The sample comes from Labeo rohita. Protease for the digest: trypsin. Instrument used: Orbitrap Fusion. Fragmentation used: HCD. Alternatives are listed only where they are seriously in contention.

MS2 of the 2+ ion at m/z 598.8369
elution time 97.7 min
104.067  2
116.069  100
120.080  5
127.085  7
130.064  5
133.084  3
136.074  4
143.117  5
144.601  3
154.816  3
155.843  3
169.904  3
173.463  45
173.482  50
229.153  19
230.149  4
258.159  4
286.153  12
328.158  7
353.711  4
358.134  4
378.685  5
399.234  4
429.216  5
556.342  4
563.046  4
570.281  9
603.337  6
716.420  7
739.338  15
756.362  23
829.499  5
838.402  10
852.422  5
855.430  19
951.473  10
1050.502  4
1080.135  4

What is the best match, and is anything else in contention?
VWLENNVLLP (confident, 99%)

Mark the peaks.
{"116.069": "y1", "756.362": "b6", "229.153": "y2", "855.430": "b7", "739.338": "b6-NH3", "286.153": "b2", "838.402": "b7-NH3", "328.158": "int NNV", "399.234": "b3", "358.134": "int ENN", "258.159": "a2"}

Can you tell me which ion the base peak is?
That's y1 at m/z 116.069, in other words the last residue (P), charge 1+.

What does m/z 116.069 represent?
Peak at m/z 116.069, assigned y1: the last residue (P), charge 1+.

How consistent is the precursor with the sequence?
m/z (calc) = 598.8373; error = -0.7 ppm.